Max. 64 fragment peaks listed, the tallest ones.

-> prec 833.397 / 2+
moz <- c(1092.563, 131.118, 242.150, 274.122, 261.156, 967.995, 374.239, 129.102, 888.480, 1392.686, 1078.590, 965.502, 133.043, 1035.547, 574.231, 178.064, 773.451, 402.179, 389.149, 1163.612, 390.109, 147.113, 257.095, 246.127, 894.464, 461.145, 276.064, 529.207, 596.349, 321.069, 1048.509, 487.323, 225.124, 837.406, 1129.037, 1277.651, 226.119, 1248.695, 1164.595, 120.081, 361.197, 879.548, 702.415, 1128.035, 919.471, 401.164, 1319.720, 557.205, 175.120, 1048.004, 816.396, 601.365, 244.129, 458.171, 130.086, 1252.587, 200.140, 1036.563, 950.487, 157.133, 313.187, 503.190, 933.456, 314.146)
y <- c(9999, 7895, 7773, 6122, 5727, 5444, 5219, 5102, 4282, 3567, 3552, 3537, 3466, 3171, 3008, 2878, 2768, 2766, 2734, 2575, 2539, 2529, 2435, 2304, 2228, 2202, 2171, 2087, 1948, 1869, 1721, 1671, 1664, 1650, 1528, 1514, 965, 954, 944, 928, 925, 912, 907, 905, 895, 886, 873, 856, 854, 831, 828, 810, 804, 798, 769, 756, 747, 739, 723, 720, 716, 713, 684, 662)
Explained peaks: 147.11 [y(1)] | 261.16 [y(2)] | 374.24 [y(3)] | 487.32 [y(4)] | 601.37 [y(5)] | 702.42 [y(6)] | 773.45 [y(7)] | 888.48 [y(8)] | 1035.55 [y(9)] | 1092.56 [y(10)] | 1163.61 [y(11)] | 1277.65 [y(12)] | 1392.69 [y(13)] | 274.12 [b(2)] | 389.15 [b(3)] | 503.19 [b(4)] | 574.23 [b(5)] | 129.10 [y(1)-H2O] | 130.09 [y(1)-NH3] | 244.13 [y(2)-NH3] | 557.21 [b(5)-NH3] | 246.13 [a(2)] | 276.06 [int(C[+57.0215]D)] | 390.11 [int(C[+57.0215]DN)] | 461.15 [int(C[+57.0215]DNA)] | 120.08 [immonium F] | 133.04 [immonium C(cam)]
Possible peptides:
  LC[+57.0215]DNAGFDATNILNK (99%)
Modifications: carbamidomethylation on C2
Formula: C70H112N20O25S
Theoretical neutral mass: 1664.7828 Da
Share of listed intensity explained: 53%
Backbone bonds with an ion: 13 of 14
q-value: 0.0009
Protein's organism: Nematostella vectensis
Neutral mass: 1664.779 Da
Termini: one end was not made by the enzyme
Order taken from the database: L1-C2

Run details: Origin (species): Nematostella vectensis. Digestion of the proteins employed trypsin. Note that the data were acquired on Q Exactive with HCD fragmentation.